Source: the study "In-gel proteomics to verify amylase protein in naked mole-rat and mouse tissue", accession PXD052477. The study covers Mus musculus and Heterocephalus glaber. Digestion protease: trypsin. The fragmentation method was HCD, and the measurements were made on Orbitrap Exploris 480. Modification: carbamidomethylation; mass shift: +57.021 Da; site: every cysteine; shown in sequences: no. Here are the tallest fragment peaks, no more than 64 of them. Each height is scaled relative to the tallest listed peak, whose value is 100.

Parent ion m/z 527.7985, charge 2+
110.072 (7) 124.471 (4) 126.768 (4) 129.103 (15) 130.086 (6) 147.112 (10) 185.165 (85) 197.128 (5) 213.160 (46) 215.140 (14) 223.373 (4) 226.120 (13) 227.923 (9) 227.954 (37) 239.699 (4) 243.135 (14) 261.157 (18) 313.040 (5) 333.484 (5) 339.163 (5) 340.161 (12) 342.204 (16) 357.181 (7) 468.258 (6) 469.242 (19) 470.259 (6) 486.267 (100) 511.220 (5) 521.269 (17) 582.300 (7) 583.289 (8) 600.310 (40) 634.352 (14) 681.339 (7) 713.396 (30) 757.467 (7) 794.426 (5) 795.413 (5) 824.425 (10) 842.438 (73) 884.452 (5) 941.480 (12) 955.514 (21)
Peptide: VLEINPQNK
Assignment confidence: 99%
Alternative assignments: -
Elemental formula: C46H79N13O15
Precursor mass error: +0.6 ppm
Explained intensity: 76%
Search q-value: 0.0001
Residues the ladder does not order: P6-Q7
Fragment annotation: 129.103 (y1-H2O) | 130.086 (y1-NH3) | 147.112 (y1) | 185.165 (a2) | 213.160 (b2) | 215.140 (internal LE-CO) | 226.120 (internal PQ) | 243.135 (internal LE) | 261.157 (y2) | 340.161 (internal NPQ) | 342.204 (b3) | 468.258 (y4-H2O) | 469.242 (y4-NH3) | 470.259 (internal LEIN) | 486.267 (y4) | 583.289 (y5-NH3) | 600.310 (y5) | 713.396 (y6) | 824.425 (y7-H2O) | 842.438 (y7) | 955.514 (y8)